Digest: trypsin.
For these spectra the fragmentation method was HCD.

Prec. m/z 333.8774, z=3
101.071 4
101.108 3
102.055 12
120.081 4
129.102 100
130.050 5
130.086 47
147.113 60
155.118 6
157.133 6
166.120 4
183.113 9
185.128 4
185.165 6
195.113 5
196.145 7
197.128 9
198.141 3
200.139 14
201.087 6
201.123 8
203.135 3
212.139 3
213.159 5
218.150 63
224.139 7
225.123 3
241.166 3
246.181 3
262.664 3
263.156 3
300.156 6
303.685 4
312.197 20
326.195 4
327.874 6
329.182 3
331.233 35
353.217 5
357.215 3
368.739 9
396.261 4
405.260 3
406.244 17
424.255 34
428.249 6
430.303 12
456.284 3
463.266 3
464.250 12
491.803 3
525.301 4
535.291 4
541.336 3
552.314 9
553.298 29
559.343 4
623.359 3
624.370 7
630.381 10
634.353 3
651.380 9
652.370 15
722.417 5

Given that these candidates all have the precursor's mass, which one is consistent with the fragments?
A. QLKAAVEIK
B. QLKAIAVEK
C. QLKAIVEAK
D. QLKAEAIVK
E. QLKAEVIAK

Answer: E
b and y ion matches: 3 for A, 3 for B, 4 for C, 5 for D and 7 for E.

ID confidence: firm
Fragment annotation: a1 (101.071); imm(K) (101.108); imm(E) (102.055); y1-H2O (129.102); y1-NH3 (130.086); y1 (147.113); int. IA-CO (157.133); y3++ (166.120); int. IA (185.128); int. VI-CO (185.165); y2-H2O (200.139); int. AE (201.087); y2-NH3 (201.123); b4-H2O++ (212.139); int. VI (213.159); y2 (218.150); b2-H2O (224.139); b2-NH3 (225.123); int. AEV (300.156); b6-H2O++ (326.195); precursor-H2O+++ (327.874); int. KAE (329.182); y3 (331.233); b3-NH3 (353.217); b4-NH3 (424.255); int. KAEV (428.249); y4 (430.303); y5-H2O (541.336); b5-H2O (552.314); b5-NH3 (553.298); y5 (559.343); y6 (630.381); b6-H2O (651.380); b6-NH3 (652.370)